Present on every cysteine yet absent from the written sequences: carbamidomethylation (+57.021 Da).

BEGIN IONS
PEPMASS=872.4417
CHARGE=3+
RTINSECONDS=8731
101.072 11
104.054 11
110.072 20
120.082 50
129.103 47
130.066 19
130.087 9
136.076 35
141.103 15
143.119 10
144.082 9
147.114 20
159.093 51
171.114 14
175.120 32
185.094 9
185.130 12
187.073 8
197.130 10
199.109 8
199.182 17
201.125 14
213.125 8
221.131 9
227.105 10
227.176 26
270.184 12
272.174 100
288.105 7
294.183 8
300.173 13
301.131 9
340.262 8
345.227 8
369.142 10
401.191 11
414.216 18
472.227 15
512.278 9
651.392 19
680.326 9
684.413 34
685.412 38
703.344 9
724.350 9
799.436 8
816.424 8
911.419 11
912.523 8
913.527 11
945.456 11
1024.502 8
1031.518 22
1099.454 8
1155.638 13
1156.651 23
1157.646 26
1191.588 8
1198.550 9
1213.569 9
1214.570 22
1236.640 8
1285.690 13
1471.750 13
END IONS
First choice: IPDKDNIWNFDLITNLQSTDPR
Confidence: 90%
Mods: none | Elemental formula: C116H179N31O38 | Theoretical neutral mass: 2614.3027 Da | Precursor error: +0.2 ppm | Intensity explained: 28% | Backbone bonds with an ion: 5 of 21 | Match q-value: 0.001 | Protein match: Dolichyl-phosphate-mannose--protein mannosyltransferase 4 (PMT4, Q59X23) | Measured neutral mass: 2614.303 Da
Explained peaks: 272.17: y2, 159.09: immonium W, 120.08: immonium F, 175.12: y1, 1031.52: y9, 414.22: NIW internal, 101.07: immonium Q, 703.34: y6, 816.42: y7

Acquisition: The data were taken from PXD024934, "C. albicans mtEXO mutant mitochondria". Source organism: Candida albicans. Experimental condition: material: isolated mitochondria; extract: FASP trypsin digest. Digestion enzyme: trypsin. Instrument: LTQ Orbitrap Elite, HCD.